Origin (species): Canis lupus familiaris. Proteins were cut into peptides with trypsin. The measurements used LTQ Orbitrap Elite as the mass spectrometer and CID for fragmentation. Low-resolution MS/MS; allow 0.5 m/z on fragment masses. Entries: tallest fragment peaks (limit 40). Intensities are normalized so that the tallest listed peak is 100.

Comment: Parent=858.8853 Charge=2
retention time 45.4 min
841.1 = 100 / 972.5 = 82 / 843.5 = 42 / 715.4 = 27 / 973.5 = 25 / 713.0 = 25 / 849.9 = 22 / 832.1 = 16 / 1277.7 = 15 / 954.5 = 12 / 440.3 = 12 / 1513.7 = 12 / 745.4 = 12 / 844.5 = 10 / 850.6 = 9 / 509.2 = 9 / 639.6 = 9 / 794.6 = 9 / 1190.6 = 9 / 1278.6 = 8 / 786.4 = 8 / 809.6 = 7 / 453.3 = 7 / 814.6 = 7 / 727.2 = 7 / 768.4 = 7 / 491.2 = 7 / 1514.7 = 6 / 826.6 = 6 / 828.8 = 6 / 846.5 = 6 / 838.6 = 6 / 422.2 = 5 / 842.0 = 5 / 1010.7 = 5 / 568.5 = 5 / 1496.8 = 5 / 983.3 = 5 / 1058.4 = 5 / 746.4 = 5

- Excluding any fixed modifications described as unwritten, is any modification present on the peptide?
  Yes, dioxidation on W5.

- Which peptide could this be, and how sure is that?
  1) EYFSW[Dioxidation]EGAFQHVGK | 90%

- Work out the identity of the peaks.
  440.3 (b3 or y4), 509.2 (b4-H2O), 568.5 (y5), 639.6 (y11++), 713.0 (y12++), 715.4 (y6), 727.2 (b5-H2O), 745.4 (b5), 746.4 (b5 M+1), 768.4 (y7-H2O), 786.4 (y7), 794.6 (y13++), 826.6 (y8-NH3), 843.5 (y8), 844.5 (y8 M+1), 846.5 (a6), 849.9 (precursor-H2O++), 954.5 (y9-H2O), 972.5 (y9), 973.5 (y9 M+1), 1190.6 (y10), 1277.7 (y11), 1278.6 (y11 M+1), 1496.8 (b12-NH3), 1513.7 (b12), 1514.7 (b12 M+1)

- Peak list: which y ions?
  y5, y6, y7, y8, y9, y10, y11, y12 and y13.

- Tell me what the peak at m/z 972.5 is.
  At m/z 972.5: y9, corresponding to the last 9 residues (EGAFQHVGK), charge 1+.

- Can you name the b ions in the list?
  b5 and b12.